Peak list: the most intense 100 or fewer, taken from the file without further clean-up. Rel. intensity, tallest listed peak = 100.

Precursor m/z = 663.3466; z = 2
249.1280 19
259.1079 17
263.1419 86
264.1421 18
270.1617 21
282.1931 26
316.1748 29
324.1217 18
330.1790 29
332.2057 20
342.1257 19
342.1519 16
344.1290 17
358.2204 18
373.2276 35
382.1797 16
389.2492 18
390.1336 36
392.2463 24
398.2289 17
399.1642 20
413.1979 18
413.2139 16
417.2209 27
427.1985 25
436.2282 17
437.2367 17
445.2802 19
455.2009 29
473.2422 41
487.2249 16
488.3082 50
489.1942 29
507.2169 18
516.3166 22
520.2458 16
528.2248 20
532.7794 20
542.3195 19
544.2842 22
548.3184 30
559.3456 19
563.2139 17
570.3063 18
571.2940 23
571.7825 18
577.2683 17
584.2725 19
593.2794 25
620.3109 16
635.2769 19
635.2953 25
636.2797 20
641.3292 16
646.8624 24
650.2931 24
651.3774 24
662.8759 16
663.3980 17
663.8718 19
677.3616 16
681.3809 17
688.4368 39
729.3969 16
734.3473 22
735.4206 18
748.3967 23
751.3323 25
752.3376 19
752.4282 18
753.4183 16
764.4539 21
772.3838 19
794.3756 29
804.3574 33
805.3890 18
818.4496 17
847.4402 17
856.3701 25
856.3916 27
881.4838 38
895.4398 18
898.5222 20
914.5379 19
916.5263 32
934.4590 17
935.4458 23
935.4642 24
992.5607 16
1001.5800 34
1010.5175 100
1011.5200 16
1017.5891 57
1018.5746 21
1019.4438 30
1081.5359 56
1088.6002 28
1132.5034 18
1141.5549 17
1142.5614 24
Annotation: 263.1419 = y2, 316.1748 = b3, 427.1985 = b4-18, 571.2940 = y9^2, 651.3774 = y5, 735.4206 = y6-17, 752.4282 = y6, 804.3574 = b7-18, 881.4838 = y7, 935.4458 = b8, 1010.5175 = y8, 1011.5200 = y8 iso1, 1141.5549 = y9
Likeliest peptide: LAMEETFLKPF
Match probability: 99%
Not ruled out: none
Mods: none; Explained intensity: 19%; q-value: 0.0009; Protein match: Atlastin-1 (ATL1, Q8WXF7); Residues: 199-209; Neutral mass: 1324.679 Da; Cleavage: one end was not made by the enzyme

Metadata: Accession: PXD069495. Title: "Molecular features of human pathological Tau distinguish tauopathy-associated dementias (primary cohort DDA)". The sample was taken from Homo sapiens. Sample details: material: cerebral cortex; clinical group: chronic traumatic encephalopathy; extract: sarkosyl-insoluble fraction. The peptides come from proteins digested with trypsin. Mass spectrometer: timsTOF Pro.